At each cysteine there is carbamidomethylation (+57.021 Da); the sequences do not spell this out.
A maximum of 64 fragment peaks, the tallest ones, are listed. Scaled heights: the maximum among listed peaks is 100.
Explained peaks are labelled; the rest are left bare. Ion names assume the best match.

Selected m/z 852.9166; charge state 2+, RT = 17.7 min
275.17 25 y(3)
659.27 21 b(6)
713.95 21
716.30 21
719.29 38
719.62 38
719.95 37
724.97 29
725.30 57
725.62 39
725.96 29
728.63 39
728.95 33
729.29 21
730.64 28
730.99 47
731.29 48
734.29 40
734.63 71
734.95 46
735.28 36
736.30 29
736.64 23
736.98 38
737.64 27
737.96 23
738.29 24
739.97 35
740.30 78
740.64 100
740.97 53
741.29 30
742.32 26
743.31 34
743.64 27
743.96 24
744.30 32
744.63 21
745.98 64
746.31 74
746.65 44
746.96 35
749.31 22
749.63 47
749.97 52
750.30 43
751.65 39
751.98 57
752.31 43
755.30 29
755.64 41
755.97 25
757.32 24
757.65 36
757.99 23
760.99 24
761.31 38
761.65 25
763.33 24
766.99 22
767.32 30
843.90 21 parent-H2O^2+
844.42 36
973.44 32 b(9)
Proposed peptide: SNERGDKADAWTVGAK
Certainty: 60%
Close rivals: something else (prob. 40%)
Precursor neutral mass: 1703.819 Da

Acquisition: The sample was digested using trypsin. The peptide ions were fragmented by HCD; the mass spectrometer was LTQ Orbitrap Elite.